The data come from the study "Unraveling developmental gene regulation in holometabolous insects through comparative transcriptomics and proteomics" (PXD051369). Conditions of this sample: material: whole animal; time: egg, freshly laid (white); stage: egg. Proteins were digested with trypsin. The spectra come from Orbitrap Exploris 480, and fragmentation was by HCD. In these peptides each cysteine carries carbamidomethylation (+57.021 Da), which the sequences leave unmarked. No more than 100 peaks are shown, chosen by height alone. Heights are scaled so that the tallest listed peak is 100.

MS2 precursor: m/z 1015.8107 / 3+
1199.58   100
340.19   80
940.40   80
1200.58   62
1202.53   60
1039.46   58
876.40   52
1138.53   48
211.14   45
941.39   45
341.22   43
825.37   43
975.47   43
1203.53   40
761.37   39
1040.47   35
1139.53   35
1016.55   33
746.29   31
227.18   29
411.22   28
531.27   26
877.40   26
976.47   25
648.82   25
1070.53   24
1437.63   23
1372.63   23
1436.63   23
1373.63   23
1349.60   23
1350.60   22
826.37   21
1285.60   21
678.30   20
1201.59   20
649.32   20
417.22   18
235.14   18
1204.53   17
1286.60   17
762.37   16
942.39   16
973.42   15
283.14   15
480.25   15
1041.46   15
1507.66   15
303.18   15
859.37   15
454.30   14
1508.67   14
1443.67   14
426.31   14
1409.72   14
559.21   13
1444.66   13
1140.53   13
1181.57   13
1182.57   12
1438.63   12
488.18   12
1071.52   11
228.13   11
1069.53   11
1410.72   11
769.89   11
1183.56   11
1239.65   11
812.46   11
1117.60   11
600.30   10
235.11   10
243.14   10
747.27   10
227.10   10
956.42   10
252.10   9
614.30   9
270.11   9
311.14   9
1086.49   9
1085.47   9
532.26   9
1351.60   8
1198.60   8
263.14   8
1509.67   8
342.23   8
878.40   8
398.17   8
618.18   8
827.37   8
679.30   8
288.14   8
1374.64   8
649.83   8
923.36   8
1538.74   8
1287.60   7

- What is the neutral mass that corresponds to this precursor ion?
  Neutral mass = 3 × (m/z − 1.00728) = 3044.410 Da.

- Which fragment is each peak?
  y2 = 303.18; y3 = 417.22; y4 = 531.27; y5 = 678.30; y6 = 825.37; y7 = 940.40; y8 = 1039.46; y9 = 1202.53; y10 = 1349.60; y11 = 1436.63; y12 = 1507.66; b2 = 227.18; b3 = 341.22; b4 = 454.30; b7 = 812.46; b10 = 1199.58; b10^2+ = 600.30; b11^2+ = 648.82; b12 = 1409.72; b13^2+ = 769.89; y5-CH4SO = 614.30; y7-CH4SO = 876.40; y7-NH3 = 923.36; y8-CH4SO = 975.47; y9-CH4SO = 1138.53; y10-CH4SO = 1285.60; y11-CH4SO = 1372.63; y12-CH4SO = 1443.67; b10-H2O = 1181.57; b13-NH3^2+ = 761.37; a4 = 426.31; internal PL = 211.14; internal EP = 227.10; internal LN = 228.13; internal SF = 235.11; internal YV-CO = 235.14; internal LE = 243.14; internal YV = 263.14; internal FY-CO = 283.14; internal FY = 311.14; internal EPL = 340.19; internal SFY = 398.17; internal PLEA = 411.22; b3 isotope = 342.23; b11^2+ isotope = 649.32; b11^2+ 2nd isotope = 649.83; y5 isotope = 679.30; y6 isotope = 826.37; y6 2nd isotope = 827.37; y7-CH4SO isotope = 877.40; y7-CH4SO 2nd isotope = 878.40; y8-CH4SO isotope = 976.47; y8 isotope = 1040.47; y8 2nd isotope = 1041.46; y9-CH4SO isotope = 1139.53; y9-CH4SO 2nd isotope = 1140.53; b10-H2O isotope = 1182.57; b10 isotope = 1200.58; b10 2nd isotope = 1201.59; y9 isotope = 1203.53; y9 2nd isotope = 1204.53; y10-CH4SO isotope = 1286.60; y10-CH4SO 2nd isotope = 1287.60; y10 isotope = 1350.60; y10 2nd isotope = 1351.60; y11-CH4SO isotope = 1373.63; y11-CH4SO 2nd isotope = 1374.64; b12 isotope = 1410.72; y11 isotope = 1437.63; y11 2nd isotope = 1438.63; y12-CH4SO isotope = 1444.66; y12 isotope = 1508.67; y12 2nd isotope = 1509.67

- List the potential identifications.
  LLNIKN[Deamidated]DEEEPLEASFYVDFM[Oxidation]NNQR, probability 0.95

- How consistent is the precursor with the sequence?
  Theory gives m/z 1015.8097; the error is then +1.0 ppm.